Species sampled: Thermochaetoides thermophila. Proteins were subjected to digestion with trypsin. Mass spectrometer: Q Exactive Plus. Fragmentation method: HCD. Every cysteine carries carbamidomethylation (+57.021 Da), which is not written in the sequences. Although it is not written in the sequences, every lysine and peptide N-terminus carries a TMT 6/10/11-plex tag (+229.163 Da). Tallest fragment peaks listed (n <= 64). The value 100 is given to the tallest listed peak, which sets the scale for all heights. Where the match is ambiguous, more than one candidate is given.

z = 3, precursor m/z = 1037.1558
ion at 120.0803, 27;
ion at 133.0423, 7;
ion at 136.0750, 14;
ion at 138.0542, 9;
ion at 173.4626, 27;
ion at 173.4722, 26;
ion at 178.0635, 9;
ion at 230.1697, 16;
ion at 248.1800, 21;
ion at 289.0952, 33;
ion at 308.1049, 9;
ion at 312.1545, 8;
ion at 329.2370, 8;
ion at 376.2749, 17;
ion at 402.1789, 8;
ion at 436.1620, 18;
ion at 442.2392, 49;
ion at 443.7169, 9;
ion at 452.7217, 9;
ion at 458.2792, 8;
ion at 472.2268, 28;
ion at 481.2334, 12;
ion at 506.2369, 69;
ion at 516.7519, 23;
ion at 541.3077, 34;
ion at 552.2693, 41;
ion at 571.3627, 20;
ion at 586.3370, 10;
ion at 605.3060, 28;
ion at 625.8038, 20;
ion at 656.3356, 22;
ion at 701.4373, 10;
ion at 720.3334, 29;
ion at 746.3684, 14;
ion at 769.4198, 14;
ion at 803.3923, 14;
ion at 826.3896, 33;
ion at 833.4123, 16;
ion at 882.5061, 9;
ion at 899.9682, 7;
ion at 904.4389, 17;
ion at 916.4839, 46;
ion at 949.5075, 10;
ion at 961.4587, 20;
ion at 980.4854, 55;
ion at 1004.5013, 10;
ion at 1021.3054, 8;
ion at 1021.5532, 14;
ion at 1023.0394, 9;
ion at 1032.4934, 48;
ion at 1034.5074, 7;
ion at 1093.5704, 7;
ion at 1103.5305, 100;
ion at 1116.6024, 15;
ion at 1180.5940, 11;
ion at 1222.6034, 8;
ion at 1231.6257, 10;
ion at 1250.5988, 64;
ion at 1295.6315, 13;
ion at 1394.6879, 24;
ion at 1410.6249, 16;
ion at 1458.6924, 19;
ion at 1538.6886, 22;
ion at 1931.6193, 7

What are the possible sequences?
VEQCGTGAAFCQIYDSIFLDVPM[Oxidation]SR
Confidence: 0.99

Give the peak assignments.
506.24 (y4) | 605.31 (y5) | 720.33 (y6) | 833.41 (y7) | 980.49 (y8) | 1093.57 (y9) | 1180.59 (y10) | 1295.63 (y11) | 1458.69 (y12) | 329.24 (b1) | 458.28 (b2) | 586.34 (b3) | 746.37 (b4) | 803.39 (b5) | 904.44 (b6) | 961.46 (b7) | 1032.49 (b8) | 1103.53 (b9) | 1250.60 (b10) | 1410.62 (b11) | 1538.69 (b12) | 442.24 (y4-64) | 541.31 (y5-64) | 656.34 (y6-64) | 769.42 (y7-64) | 916.48 (y8-64) | 1116.60 (y10-64) | 1231.63 (y11-64) | 1394.69 (y12-64) | 1004.50 (a8) | 1222.60 (a10) | 289.10 (internal QC) | 308.10 (internal FC) | 312.15 (internal DVP) | 402.18 (internal CQI) | 436.16 (internal FCQ) | 120.08 (immonium F) | 133.04 (immonium C(cam)) | 136.08 (immonium Y) | 230.17 (cleaved tag)

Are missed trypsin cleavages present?
There are none.